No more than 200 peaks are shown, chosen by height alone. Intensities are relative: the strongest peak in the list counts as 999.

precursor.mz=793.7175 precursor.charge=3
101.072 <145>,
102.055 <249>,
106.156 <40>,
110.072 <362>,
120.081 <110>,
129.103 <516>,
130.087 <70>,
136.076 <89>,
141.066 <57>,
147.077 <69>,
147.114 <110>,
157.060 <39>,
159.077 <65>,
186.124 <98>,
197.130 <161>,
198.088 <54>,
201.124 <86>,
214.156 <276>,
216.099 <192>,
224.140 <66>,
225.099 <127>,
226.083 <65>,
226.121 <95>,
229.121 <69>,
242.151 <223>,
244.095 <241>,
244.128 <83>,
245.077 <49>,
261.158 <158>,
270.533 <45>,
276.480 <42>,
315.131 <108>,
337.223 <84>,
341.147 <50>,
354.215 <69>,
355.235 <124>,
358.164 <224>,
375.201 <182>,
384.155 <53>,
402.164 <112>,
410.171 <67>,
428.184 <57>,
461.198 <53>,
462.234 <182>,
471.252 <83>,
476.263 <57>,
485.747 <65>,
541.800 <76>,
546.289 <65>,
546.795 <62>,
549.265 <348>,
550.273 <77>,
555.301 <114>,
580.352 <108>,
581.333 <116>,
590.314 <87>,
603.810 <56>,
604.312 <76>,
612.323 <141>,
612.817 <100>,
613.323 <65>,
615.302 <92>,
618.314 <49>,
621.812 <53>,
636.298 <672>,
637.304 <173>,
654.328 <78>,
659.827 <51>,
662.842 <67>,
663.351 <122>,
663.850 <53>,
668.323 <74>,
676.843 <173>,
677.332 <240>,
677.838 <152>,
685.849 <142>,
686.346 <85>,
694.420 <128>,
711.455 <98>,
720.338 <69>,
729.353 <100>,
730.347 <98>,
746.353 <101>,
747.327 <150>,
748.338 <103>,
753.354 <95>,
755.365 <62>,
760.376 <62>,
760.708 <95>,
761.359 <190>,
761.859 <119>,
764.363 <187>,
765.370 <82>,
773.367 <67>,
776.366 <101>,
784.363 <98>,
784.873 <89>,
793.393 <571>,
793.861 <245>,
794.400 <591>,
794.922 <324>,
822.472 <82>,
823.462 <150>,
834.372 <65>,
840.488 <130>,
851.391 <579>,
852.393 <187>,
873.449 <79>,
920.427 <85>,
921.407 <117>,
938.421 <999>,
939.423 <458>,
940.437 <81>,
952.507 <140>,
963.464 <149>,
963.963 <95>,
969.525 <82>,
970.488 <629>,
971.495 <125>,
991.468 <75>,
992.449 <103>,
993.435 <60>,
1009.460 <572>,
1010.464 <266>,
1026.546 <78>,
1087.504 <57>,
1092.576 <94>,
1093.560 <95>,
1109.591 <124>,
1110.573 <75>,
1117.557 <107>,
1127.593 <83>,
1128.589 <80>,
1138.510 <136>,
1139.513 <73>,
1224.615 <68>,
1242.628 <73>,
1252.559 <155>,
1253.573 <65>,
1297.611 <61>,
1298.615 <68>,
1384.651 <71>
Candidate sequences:
* QLIKDIEEGTNEASSQSSSNNK [secure, 99%]
Modifications: none | Molecular formula: C95H159N29O42 | Calculated mass: 2378.1197 Da | Bonds covered: 17 of 21 | Protein match: Large ribosomal subunit protein mL50 (MRPL13, Q02204) | Residues the ladder does not order: Q1-L2, K4-E7
Assigned peaks: 101.072: a1, 102.055: imm E, 129.103: y1-H2O, 130.087: y1-NH3, 141.066: GT-H2O internal, 147.114: y1, 159.077: GT internal, 198.088: TN-H2O internal, 201.124: DI-CO internal, 214.156: a2, 216.099: TN internal, 224.140: b2-H2O, 226.083: NE-H2O internal, 229.121: DI internal, 242.151: b2, 244.095: NE internal, 244.128: y2-NH3, 261.158: y2, 315.131: NEA internal, 337.223: b3-H2O, 355.235: b3, 358.164: DIE internal, 375.201: y3, 402.164: EGTN internal, 461.198: y9-NH3++, 462.234: y4, 476.263: b8-H2O++, 549.265: y5, 550.273: y5 isotope, 555.301: b10-H2O++, 580.352: b5-H2O, 581.333: b5-NH3, 612.323: b11-H2O++, 612.817: b11-NH3++, 613.323: b11-NH3++ isotope, 636.298: y6, 637.304: y6 isotope, 676.843: b12-H2O++, 677.332: b12-NH3++, 677.838: b12-NH3++ isotope, 685.849: b12++, 686.346: b12++ isotope, 694.420: b6-NH3, 746.353: y7-H2O, 747.327: y7-NH3, 764.363: y7, 765.370: y7 isotope, 822.472: b7-H2O, 823.462: b7-NH3, 834.372: y8-NH3, 840.488: b7, 851.391: y8, 852.393: y8 isotope, 921.407: y9-NH3, 938.421: y9, 939.423: y9 isotope, 952.507: b8-NH3, 969.525: b8, 1009.460: y10, 1010.464: y10 isotope, 1026.546: b9, 1109.591: b10-H2O, 1110.573: b10-NH3, 1127.593: b10, 1128.589: b10 isotope, 1138.510: y11, 1139.513: y11 isotope, 1224.615: b11-NH3, 1252.559: y12, 1253.573: y12 isotope

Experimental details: Sampled organism(s): Saccharomyces cerevisiae. Experimental condition: material: mitochondria; genotype: fmp40 deletion; method: Orbitrap Exploris 480, DDA positive mode. Enzyme: trypsin. Fragmentation used: HCD.